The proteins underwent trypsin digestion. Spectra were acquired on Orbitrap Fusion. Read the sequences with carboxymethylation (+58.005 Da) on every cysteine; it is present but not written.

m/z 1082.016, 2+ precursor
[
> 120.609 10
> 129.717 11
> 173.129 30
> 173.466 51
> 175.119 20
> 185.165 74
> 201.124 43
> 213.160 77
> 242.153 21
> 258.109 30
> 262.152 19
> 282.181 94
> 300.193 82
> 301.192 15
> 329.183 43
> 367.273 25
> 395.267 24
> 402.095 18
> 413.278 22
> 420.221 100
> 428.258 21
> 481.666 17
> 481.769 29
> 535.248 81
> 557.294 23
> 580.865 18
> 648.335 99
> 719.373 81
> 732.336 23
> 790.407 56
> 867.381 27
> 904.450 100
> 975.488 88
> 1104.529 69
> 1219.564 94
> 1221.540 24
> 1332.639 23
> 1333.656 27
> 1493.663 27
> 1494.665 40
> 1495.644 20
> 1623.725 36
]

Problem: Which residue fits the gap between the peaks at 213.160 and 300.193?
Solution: Observed difference: 87.033. Matching residue: serine (S). Residue mass: 87.032.

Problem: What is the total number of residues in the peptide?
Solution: It has 20 residues.

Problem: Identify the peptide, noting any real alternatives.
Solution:
  VISLQECLDEANAALDSASR	firm, 99%

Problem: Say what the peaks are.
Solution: 420.22 y4; 904.45 y9; 648.34 y6; 1219.56 y12; 282.18 b3-H2O; 975.49 y10; 300.19 b3; 535.25 y5; 719.37 y7; 213.16 b2; 185.17 a2; 1104.53 y11; 790.41 y8; 201.12 internal IS; 329.18 internal SLQ; 1494.67 y14 iso1; 173.13 internal IS-CO; 258.11 internal QE; 1493.66 y14; 395.27 b4-H2O; 1332.64 y13; 413.28 b4; 242.15 internal LQ; 175.12 y1; 262.15 y2

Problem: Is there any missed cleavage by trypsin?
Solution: It has none.

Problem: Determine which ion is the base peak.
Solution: m/z 420.221 is due to y4, that is, the last 4 residues (SASR), charge 1+.

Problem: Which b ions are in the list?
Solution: b2, b3 and b4.

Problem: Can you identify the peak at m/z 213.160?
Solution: m/z 213.160 is due to b2, that is, the first 2 residues (VI), charge 1+.